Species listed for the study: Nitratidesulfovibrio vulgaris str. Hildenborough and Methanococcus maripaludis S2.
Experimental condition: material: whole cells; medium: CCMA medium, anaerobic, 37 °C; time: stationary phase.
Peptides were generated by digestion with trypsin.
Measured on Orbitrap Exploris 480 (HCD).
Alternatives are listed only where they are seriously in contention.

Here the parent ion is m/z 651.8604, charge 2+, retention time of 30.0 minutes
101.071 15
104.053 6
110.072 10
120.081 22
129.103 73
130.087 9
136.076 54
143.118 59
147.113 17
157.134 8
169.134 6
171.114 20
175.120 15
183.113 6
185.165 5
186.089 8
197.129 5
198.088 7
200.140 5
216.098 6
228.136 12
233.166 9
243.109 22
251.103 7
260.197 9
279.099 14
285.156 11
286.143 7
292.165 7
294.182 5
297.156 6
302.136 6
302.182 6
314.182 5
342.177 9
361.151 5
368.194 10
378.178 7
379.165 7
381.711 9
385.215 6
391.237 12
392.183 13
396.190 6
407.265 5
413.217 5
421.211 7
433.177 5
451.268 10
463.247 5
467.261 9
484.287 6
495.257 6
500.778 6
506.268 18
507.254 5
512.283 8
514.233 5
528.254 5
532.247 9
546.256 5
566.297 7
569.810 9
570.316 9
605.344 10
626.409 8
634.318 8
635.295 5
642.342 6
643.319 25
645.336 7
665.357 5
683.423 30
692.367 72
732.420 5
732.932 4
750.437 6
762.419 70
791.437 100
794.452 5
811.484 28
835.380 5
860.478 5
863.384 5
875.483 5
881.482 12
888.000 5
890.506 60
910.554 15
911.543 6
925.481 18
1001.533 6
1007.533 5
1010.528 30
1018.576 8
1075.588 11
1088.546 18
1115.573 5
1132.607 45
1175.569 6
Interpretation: GLGGQVVSVDMLK (very strong)
Formula: C56H99N15O18S
Monoisotopic mass: 1301.7013 Da
Error: +3.8 ppm
Intensity explained: 47%
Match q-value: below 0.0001
Residues whose order the peaks leave open: G1-L2, S8-V9
Peak assignments:
ion	m/z
y7	791.437
y1-H2O	129.103
y6	692.367
y8	890.506
a2	143.118
y11	1132.607
int. GGQ	243.109
b2	171.114
y4	506.268
y1	147.113
imm. Q	101.071
y3	391.237
b3	228.136
y10	1075.588
b4	285.156
int. GGQV	342.177
y2	260.197
y1-NH3	130.087
b6	512.283
y9-H2O++	500.778
y9-NH3	1001.533
b5-NH3	396.190
imm. M	104.053
b6-NH3	495.257
int. SVD	302.136
a6	484.287
int. SVDM	433.177
y11-NH3	1115.573
b5	413.217
a3	200.140
Another precursor seems to contribute: YDIVQGPQLLR (2+), giving y1 175.120, b2 279.099, b3 392.183, y6 683.423, y7 811.484, y8 910.554